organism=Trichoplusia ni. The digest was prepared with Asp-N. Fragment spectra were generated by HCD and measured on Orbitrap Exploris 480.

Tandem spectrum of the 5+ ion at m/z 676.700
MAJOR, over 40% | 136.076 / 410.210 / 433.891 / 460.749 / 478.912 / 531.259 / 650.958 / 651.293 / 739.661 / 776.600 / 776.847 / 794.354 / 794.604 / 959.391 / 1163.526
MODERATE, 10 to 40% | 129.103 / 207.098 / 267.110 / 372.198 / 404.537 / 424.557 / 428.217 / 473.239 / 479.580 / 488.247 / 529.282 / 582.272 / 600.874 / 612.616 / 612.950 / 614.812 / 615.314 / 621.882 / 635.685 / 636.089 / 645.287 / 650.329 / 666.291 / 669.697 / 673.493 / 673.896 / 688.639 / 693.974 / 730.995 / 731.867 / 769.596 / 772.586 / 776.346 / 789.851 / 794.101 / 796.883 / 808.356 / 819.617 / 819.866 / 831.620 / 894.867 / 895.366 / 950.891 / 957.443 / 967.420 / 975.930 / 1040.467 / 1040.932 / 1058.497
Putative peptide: DARRRGAHHGNAYEEDDEHPGMNRVQCATS (90%)
Modified residues: none
Calculated monoisotopic mass: 3378.4715 Da
Explained intensity: 57%
Bond coverage: 12 of 29
Precursor neutral mass: 3378.464 Da
Peak assignments:
136.076,imm Y
207.098,y2
267.110,EH internal
372.198,b10+++
410.210,b11+++
433.891,b12+++
460.749,b8++
488.247,b13+++
529.282,b9++
531.259,b14+++
582.272,y11++
612.616,b16+++
612.950,b16+++ 13C
614.812,b11++
615.314,b11++ 13C
650.329,b12++
650.958,b17+++
651.293,b17+++ 13C
693.974,b18+++
731.867,b13++
739.661,b19+++
894.867,y16++
895.366,y16++ 13C
950.891,y17-NH3++
959.391,y17++
967.420,b17-NH3++
975.930,b17++
1040.467,b18++
1040.932,y18++
1163.526,y11